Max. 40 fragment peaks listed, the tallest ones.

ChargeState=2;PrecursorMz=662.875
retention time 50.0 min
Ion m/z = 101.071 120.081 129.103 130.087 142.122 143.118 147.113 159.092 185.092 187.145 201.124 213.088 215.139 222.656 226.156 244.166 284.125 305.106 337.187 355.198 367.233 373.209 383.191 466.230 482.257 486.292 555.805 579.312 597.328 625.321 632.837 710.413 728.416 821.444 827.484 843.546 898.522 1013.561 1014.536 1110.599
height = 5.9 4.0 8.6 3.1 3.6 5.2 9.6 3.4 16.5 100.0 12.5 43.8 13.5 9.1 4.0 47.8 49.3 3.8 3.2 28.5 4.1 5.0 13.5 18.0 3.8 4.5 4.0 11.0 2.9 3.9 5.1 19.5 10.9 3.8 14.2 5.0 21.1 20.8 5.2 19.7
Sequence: TLPDAVT[Formyl]IIEPK
Estimated confidence: 0.90
Mods: formylation on T7 | Chemical formula: C60H101N13O20 | Backbone bonds with an ion: 9 of 11 | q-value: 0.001 | Residues the ladder does not order: T1-L2, T7-I8
Fragment assignments: {"129.103": "y1-H2O", "130.087": "y1-NH3", "147.113": "y1", "185.092": "int PD-CO", "187.145": "a2", "213.088": "int PD", "215.139": "b2", "226.156": "y2-H2O", "244.166": "y2", "284.125": "int PDA", "355.198": "y3-H2O", "373.209": "y3", "383.191": "int PDAV", "486.292": "y4", "555.805": "y10(2+)", "579.312": "b6-H2O", "597.328": "b6", "625.321": "int PDAVT[Formyl]I", "710.413": "y6-H2O", "728.416": "y6", "821.444": "b8-H2O", "827.484": "y7", "898.522": "y8", "1013.561": "y9", "1110.599": "y10"}

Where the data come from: The sample is from Sordaria macrospora. Sample conditions: genotype: wild type; medium: SWG medium. The proteins underwent trypsin digestion. The spectra come from Q Exactive HF, and fragmentation was by HCD.